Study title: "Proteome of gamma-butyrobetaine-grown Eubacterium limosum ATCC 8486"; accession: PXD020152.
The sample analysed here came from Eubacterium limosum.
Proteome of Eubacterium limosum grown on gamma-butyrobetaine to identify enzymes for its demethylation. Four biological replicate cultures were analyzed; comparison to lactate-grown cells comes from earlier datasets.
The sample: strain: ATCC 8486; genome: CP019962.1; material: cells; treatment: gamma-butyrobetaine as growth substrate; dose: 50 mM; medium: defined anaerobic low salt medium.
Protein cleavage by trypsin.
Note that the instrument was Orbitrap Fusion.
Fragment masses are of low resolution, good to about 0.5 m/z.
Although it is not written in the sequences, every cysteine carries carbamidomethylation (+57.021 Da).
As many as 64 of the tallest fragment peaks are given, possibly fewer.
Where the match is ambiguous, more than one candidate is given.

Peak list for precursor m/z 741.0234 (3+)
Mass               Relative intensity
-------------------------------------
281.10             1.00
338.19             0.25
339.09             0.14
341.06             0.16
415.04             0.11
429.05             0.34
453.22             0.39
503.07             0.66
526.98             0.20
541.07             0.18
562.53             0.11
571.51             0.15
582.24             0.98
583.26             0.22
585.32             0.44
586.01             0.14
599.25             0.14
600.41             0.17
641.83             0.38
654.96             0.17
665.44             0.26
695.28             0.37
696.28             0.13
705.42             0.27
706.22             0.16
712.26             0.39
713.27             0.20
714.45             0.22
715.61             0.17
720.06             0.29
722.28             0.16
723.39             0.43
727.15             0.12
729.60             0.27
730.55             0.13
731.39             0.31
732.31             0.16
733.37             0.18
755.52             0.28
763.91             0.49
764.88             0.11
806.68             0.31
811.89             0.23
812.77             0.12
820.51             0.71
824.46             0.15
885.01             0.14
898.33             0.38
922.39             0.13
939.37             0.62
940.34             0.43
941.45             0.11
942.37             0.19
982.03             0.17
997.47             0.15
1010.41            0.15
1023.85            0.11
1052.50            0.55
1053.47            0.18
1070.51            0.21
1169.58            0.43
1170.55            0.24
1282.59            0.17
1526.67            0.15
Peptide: VIQEELGEGDVIDEIEDYR (0.99)
Calculated monoisotopic mass: 2220.0434 Da | Order not fixed by the main ion series: V1-E5, G9-D10
Assignments: 338.19 y2, 453.22 y3, 526.98 y8²⁺ or b10-H2O²⁺, 582.24 y4, 583.26 y4 iso1, 585.32 b11²⁺, 599.25 b5, 641.83 b12²⁺, 695.28 y5, 696.28 y5 iso1, 712.26 b6, 713.27 b6 iso1, 727.15 y12²⁺, 755.52 y13²⁺, 763.91 b14²⁺, 811.89 y14²⁺, 820.51 b15²⁺, 824.46 y6, 885.01 b16²⁺, 898.33 b8, 922.39 y7-NH3, 939.37 y7, 940.34 y7 iso1, 942.37 b17²⁺, 1023.85 b18²⁺, 1052.50 y8, 1053.47 y8 iso1, 1070.51 b10, 1169.58 b11, 1170.55 b11 iso1, 1282.59 b12, 1526.67 b14